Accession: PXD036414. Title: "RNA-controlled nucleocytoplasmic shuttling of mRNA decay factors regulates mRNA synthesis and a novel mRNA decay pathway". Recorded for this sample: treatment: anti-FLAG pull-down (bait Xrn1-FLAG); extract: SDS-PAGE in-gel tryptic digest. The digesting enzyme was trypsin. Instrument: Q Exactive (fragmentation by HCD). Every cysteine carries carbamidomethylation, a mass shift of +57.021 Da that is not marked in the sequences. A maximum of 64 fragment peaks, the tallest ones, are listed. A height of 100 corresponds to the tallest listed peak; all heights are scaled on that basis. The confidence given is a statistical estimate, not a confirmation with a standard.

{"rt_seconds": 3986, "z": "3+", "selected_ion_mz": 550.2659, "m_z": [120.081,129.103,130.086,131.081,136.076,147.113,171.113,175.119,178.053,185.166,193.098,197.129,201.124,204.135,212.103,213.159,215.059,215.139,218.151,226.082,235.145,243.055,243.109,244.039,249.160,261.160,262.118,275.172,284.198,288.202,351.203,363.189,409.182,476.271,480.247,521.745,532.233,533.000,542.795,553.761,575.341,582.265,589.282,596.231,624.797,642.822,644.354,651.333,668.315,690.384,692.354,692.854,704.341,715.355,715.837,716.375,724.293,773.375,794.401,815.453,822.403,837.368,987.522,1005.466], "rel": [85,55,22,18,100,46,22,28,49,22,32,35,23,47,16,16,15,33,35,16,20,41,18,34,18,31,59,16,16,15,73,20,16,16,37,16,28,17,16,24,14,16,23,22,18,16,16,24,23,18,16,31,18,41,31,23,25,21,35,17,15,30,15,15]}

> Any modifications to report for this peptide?
No reportable modification.

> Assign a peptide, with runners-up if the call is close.
ELASAATENYDHSIK (99%)

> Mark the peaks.
mz,ion
147.113,y1 +K
1005.466,y8
553.761,y9²⁺ +T
589.282,y10²⁺ +A
624.797,y11²⁺ +A
668.315,y12²⁺ +S
773.375,b8
129.103,y1-H2O
130.086,y1-NH3
215.139,a2
136.076,Imm-Y